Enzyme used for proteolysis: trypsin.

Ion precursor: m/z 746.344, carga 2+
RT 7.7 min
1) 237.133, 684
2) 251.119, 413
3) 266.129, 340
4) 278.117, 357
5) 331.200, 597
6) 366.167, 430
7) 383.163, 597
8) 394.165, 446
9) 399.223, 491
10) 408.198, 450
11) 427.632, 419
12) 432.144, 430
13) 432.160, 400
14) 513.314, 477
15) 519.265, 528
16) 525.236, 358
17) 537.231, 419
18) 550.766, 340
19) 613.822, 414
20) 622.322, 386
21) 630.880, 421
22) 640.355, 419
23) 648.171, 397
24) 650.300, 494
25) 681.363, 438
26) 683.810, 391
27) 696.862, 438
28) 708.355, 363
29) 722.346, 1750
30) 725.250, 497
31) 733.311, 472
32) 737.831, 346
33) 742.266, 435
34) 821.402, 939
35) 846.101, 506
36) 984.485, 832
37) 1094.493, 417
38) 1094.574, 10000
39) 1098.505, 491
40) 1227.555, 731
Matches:
1. TYENYVNYNPSK, probability 99%
PTMs: none; Explained intensity: 22%; Bond coverage: 6 of 11; Observed mass: 1490.673 Da; Stretches of unproven order: T1-Y2, N7-N9, P10-K12
Ion assignments:
m/z 331.200: y3
m/z 722.346: y6
m/z 821.402: y7
m/z 984.485: y8
m/z 1098.505: y9
m/z 1227.555: y10
m/z 394.165: b3
m/z 366.167: a3
m/z 737.831: parent-17^2